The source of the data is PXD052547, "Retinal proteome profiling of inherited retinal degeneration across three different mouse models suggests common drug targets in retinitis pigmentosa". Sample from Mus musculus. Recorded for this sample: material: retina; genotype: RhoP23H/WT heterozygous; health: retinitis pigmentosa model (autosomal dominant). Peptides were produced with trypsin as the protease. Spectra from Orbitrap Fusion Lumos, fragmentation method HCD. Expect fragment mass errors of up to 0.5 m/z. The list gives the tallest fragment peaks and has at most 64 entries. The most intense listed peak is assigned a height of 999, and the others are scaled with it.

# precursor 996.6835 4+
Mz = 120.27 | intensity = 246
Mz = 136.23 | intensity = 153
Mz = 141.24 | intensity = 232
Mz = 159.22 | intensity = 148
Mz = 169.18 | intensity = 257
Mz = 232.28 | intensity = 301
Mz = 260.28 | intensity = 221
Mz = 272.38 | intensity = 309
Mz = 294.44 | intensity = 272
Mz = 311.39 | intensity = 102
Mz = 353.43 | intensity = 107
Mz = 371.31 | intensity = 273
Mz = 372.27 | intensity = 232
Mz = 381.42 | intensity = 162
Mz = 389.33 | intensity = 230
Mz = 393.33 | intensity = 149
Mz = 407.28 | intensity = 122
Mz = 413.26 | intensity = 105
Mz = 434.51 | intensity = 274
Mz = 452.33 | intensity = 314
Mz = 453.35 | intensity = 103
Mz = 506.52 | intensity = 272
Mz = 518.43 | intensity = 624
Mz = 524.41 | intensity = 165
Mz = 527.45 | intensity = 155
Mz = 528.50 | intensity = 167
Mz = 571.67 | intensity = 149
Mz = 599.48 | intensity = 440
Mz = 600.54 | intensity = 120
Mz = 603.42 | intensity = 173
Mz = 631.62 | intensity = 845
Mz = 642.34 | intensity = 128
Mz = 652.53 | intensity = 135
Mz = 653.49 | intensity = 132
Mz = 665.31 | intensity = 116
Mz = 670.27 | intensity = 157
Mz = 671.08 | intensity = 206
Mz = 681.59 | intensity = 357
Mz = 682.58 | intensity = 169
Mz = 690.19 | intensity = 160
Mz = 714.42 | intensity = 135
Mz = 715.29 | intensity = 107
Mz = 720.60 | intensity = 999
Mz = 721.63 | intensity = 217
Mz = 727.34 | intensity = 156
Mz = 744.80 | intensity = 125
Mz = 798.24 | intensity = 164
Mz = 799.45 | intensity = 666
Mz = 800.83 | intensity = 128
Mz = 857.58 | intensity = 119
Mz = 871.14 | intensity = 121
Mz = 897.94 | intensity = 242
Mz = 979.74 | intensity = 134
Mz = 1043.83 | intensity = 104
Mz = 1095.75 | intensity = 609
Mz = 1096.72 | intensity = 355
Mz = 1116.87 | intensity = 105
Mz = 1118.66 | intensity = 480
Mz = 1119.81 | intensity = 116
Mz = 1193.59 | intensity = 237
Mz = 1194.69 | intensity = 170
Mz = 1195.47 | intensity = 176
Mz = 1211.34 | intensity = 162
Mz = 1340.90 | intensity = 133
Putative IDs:
  C[Carbamidomethyl]VEELPEWNFDGSSTFQSEGSN[Deamidated]SDM[Oxidation]YLHPVAMFR (tentative, 55%)
  C[Carbamidomethyl]VEELPEWNFDGSSTFQSEGSNSDM[Oxidation]YLHPVAMFR as its M+1 isotope (doubtful, 20%)
The 1 Da shift has two readings: isotope or deamidation.
Neutral mass: 3982.705 Da
Identified fragments (best match):
- y4, 524.41
- y6 +PV, 720.60
- y13^2, 799.45
- y17^2, 979.74
- y18^2 +Q, 1043.83
- y21^2 +STF, 1211.34
- y24^2 +DGS, 1340.90
- y29^3, 1118.66
- b2 +C[Carbamidomethyl]V, 260.28
- b3 +E, 389.33
- b4 +E, 518.43
- b5 +L, 631.62
- y4-H2O, 506.52
- b3-H2O, 371.31
- a2, 232.28
- a5, 603.42
- y7 or b7, 857.58
- immonium F, 120.27
- immonium Y, 136.23
- immonium W, 159.22
- y6 M+1, 721.63